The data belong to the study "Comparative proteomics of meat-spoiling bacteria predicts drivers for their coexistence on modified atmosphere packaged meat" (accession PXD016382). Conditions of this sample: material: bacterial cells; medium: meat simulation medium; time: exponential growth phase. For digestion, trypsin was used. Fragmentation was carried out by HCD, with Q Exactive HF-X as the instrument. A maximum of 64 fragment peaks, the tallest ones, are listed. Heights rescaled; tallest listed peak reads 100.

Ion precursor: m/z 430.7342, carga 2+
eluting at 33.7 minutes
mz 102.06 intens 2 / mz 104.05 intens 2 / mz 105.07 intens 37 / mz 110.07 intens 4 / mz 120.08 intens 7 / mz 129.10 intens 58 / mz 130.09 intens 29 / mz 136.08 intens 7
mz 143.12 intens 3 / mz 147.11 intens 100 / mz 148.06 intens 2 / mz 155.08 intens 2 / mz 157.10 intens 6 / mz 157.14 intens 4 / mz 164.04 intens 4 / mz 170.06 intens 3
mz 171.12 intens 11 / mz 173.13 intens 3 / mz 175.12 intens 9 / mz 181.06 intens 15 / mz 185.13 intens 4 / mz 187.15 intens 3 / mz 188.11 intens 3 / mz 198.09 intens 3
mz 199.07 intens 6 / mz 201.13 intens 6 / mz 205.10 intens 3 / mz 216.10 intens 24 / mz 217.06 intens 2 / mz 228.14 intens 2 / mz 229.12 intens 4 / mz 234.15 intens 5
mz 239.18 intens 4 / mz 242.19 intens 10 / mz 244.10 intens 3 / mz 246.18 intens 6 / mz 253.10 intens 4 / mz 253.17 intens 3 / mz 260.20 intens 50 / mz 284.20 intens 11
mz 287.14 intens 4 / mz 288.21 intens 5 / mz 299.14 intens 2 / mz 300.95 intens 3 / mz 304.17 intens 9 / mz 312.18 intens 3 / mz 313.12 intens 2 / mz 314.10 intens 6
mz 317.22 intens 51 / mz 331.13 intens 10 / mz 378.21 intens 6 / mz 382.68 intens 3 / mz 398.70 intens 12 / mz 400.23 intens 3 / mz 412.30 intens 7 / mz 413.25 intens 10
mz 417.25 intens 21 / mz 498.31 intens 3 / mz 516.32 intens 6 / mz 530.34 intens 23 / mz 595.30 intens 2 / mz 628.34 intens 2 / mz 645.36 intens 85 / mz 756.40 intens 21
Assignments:
y1	148.06
y2	304.17
y3	417.25
y4	530.34
y5	645.36
b2	216.10
b3	331.13
y2-NH3	287.14
y3-NH3	400.23
y5-NH3	628.34
y6-NH3	756.40
y6-H2O²⁺	378.21
b2-H2O	198.09
b2-NH3	199.07
b3-H2O	313.12
b3-NH3	314.10
a2	188.11
DILR internal	498.31
E immonium	102.06
Interpretation: SQDILRE - 99%
Precursor mass error: +16.1 ppm | Matched intensity: 31% | Cleavages seen: 5 of 6 | From protein: AI-2E family transporter (C122C_1561, A0A9Q3STX6) | Protein positions: 366-372